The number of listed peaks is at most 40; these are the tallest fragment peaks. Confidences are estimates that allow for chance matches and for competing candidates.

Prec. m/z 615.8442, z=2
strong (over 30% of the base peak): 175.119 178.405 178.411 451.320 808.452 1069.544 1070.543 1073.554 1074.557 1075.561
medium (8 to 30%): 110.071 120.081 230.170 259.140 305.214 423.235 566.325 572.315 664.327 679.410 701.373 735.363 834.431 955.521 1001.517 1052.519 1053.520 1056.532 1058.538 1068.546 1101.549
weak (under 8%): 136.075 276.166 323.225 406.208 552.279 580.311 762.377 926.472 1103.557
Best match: [+304.2071]-FNIEFTR (near certain, 99%)
Mods: a TMTpro tag on the N-terminus | Monoisotopic mass: 1229.6729 Da | Precursor error: +0.8 ppm | Explained intensity: 21% | Protein match: Protein arginine N-methyltransferase 1 (PRMT1, Q99873) | Species: Homo sapiens | Precursor neutral mass: 1229.674 Da | Termini: one end was not made by the enzyme | Residues the ladder does not order: F1-N2
Peak identities:
175.119: y1
276.166: y2
423.235: y3
552.279: y4
566.325: b2
679.410: b3
808.452: b4
955.521: b5
259.140: y2-NH3
406.208: y3-NH3
762.377: y6-NH3
120.081: imm. F
305.214: cleaved tag

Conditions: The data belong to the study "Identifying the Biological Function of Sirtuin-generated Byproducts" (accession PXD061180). The sample was prepared from Homo sapiens. Sample details: strain: HCT116; material: cell lysate; extract: soluble fraction after 48-58 °C heat gradient; multiplexed treatments: water control, O-acetyl-ADP-ribose, ADP-ribose, nicotinamide, NAD, AMP (1 mM each). Protease for the digest: trypsin. Data were collected with HCD fragmentation on Orbitrap Fusion Lumos.